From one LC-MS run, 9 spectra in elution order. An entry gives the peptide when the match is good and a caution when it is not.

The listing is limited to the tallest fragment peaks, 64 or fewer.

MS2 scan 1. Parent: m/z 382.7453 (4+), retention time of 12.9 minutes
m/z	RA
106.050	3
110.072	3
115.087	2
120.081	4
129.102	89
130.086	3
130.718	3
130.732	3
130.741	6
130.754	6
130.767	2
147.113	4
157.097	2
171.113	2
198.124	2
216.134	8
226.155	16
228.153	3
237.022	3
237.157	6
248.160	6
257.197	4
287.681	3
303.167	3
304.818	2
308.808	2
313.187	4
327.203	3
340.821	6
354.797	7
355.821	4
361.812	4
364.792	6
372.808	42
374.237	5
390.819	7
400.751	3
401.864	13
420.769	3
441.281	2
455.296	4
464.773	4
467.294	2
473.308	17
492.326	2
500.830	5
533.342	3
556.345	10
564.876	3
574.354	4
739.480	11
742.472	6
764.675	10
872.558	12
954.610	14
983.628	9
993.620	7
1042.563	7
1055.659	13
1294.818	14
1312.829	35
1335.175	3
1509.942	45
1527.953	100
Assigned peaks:
  1527.953 precursor+
  129.102 y1-H2O+
  1312.829 y12+
  473.308 y4+
  954.610 b9+
  1294.818 y12-H2O+
  1055.659 b10+
  872.558 y8+
  556.345 y5-H2O+
  983.628 y9-NH3+
  216.134 b2+
  237.157 y4++
  248.160 y2+
  500.830 y9++
  147.113 y1+
  574.354 y5+
  313.187 internal-KSP
  455.296 y4-H2O+
  130.086 y1-NH3+
  327.203 internal-KTP
  287.681 y5++
  303.167 b3+
  228.153 y4-H2O++
  564.876 y10++
  198.124 b2-H2O+
  441.281 internal-KSPK
Peptide: SKSPKKGLKTPKTK
ID confidence: high, 99%
Runners-up: nothing close
Mods: none
Monoisotopic mass: 1526.9508 Da
From protein: Tyrosine-protein kinase BAZ1B (BAZ1B, Q9UIG0)

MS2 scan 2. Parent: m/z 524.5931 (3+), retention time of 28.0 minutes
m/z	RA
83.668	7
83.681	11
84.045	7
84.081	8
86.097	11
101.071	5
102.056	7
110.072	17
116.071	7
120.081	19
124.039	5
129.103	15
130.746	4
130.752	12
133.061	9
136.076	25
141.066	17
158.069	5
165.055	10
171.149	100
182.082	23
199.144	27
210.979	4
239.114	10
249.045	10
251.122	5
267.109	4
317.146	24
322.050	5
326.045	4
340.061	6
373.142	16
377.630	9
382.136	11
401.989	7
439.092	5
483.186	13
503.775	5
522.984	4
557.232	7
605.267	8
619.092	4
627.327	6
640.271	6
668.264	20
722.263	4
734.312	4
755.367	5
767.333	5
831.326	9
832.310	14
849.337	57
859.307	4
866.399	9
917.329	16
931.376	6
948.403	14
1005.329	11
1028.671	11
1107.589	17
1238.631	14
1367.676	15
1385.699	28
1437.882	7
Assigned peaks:
  1385.699 y11+
  120.081 F immonium
  1107.589 y9+
  110.072 H immonium
  1238.631 y10+
  483.186 y4-NH3+
  86.097 L/I immonium
  133.061 y1+
  84.081 K-NH3 immonium
  84.045 E-H2O immonium
  102.056 E immonium
  503.775 y8++
Peptide: GEFMTHKLKHTEN
ID confidence: medium, 65%
Runners-up: nothing close
Likely interfering peptide: VVDEHTGQY, charge 2, m/z 524.24; its peaks: y1+ 182.082, b2+ 199.144, y5+ 605.267, y6+ 734.312, y7+ 849.337, b8+ 866.399, y8+ 948.403

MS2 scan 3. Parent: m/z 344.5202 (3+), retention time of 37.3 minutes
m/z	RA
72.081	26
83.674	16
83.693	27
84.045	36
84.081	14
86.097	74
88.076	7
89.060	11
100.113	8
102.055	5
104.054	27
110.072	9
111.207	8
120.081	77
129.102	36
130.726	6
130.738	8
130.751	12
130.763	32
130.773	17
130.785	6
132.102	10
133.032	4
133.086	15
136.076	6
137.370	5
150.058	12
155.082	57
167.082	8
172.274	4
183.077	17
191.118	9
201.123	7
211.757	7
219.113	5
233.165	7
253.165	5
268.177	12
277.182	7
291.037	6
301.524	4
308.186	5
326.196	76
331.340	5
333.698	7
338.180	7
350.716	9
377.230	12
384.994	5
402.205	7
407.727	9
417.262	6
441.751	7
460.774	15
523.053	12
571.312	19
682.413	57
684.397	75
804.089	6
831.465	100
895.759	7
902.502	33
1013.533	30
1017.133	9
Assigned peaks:
  831.465 y6+
  120.081 F immonium
  684.397 y5+
  86.097 L/I immonium
  84.045 E-H2O immonium
  902.502 y7+
  104.054 M immonium
  571.312 y4+
  183.077 b2-H2O+
  84.081 K-NH3 immonium
  150.058 y1+
  110.072 H immonium
  407.727 y6-NH3++
  441.751 b7++
  417.262 internal-FLR
  102.055 a1+
Peptide: EAFLRHKM
ID confidence: fairly high, 95%
Runners-up: nothing close
Mods: none
Monoisotopic mass: 1030.5382 Da
From protein: Lysine-specific demethylase 4A (KDM4A, O75164)

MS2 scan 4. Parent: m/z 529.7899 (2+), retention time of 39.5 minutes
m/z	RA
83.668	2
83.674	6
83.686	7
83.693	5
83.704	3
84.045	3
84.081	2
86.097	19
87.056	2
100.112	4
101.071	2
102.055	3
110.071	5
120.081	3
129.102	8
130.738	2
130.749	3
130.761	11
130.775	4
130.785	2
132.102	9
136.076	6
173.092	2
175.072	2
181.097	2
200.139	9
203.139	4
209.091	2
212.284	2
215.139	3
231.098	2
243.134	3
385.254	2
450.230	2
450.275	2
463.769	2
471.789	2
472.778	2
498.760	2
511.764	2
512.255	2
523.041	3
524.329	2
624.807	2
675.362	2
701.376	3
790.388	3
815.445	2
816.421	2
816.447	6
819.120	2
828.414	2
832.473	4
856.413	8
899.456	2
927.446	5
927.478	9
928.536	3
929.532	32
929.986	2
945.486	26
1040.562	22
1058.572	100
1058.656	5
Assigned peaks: nothing assigned
Peptide: unassigned

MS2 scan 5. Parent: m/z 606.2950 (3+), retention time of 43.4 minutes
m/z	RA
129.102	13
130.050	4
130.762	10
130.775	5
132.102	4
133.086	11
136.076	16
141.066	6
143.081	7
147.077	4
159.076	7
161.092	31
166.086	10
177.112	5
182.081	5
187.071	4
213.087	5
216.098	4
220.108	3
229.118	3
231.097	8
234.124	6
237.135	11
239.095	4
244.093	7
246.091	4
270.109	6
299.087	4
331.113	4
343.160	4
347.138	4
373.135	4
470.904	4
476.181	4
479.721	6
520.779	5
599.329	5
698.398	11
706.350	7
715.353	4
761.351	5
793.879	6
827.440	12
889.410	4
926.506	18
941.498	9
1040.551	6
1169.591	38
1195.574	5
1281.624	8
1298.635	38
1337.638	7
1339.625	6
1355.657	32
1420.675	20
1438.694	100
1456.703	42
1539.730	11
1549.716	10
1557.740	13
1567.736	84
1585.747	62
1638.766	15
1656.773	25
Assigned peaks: nothing assigned
Peptide: unidentified

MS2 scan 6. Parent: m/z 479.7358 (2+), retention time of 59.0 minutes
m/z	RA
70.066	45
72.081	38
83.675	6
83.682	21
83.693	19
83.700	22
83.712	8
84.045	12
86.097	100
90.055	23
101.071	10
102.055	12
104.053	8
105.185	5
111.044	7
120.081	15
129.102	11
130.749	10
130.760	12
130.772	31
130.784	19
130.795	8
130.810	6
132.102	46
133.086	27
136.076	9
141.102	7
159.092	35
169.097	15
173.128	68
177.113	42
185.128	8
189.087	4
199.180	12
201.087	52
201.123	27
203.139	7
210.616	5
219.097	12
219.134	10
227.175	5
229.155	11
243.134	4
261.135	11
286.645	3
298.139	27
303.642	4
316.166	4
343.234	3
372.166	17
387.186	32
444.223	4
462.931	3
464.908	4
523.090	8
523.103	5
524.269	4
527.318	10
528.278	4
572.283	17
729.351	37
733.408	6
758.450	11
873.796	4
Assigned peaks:
  86.097 L/I immonium
  173.128 a2+
  201.087 y2-H2O+
  70.066 P immonium
  159.092 W immonium
  387.186 y4+
  298.139 internal-PAE
  201.123 b2+
  90.055 y1+
  572.283 b5+
  372.166 internal-WGQ
  102.055 E immonium
  84.045 E-H2O immonium
  219.097 y2+
  101.071 Q immonium
  444.223 b4+
Peptide: SLWGQPAEA
ID confidence: fairly high, 85%
Runners-up: nothing close
Mods: none
Monoisotopic mass: 957.4556 Da
From protein: Collagen alpha-5(IV) chain (COL4A5, P29400)

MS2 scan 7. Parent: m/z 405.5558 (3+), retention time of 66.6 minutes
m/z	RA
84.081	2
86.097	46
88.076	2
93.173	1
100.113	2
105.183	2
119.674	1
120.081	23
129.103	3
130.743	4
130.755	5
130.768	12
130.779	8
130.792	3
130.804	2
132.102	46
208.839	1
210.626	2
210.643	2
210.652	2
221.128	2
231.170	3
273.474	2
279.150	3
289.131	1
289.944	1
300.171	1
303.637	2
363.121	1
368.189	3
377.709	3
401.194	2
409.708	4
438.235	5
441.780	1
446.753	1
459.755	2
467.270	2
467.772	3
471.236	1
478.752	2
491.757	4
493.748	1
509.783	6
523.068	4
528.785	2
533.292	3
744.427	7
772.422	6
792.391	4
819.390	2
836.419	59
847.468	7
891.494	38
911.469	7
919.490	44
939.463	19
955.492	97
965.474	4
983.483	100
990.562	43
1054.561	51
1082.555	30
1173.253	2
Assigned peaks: nothing assigned
Peptide: unknown

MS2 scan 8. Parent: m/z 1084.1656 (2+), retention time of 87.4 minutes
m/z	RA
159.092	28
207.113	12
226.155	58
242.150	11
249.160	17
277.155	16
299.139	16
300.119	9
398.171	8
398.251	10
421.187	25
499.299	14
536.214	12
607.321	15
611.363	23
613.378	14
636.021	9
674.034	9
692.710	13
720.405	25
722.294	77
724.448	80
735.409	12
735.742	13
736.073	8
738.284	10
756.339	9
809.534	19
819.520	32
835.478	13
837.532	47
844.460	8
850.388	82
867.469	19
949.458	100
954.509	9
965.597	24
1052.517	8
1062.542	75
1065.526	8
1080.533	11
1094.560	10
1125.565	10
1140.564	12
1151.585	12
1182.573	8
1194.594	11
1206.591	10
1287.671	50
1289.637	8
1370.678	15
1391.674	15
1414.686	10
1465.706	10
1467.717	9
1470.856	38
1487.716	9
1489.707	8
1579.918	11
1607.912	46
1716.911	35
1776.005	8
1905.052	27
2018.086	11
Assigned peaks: nothing assigned
Peptide: unidentified

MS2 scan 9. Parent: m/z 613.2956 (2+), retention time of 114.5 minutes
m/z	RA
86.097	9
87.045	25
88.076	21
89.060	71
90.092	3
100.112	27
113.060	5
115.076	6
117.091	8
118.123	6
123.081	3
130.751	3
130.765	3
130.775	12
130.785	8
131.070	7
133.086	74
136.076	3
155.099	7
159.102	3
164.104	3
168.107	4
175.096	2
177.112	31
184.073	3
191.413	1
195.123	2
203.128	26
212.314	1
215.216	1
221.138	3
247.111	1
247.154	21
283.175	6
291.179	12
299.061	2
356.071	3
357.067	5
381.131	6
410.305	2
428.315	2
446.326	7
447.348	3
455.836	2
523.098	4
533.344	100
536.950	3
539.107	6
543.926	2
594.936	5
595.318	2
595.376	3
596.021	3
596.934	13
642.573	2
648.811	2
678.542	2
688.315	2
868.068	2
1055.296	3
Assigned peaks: nothing assigned
Peptide: not identified

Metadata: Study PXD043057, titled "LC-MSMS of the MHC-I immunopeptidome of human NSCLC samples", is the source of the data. The biological source of the sample is Homo sapiens. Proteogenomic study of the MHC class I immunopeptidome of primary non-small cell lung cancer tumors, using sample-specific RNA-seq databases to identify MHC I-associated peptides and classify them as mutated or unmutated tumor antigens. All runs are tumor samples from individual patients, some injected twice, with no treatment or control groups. Sample conditions: material: lung tumor tissue; clinical group: non-small cell lung carcinoma; extract: MHC class I immunoprecipitation (W6/32), eluted peptides. The peptides were measured without protease digestion. Instrument of acquisition: orbitrap.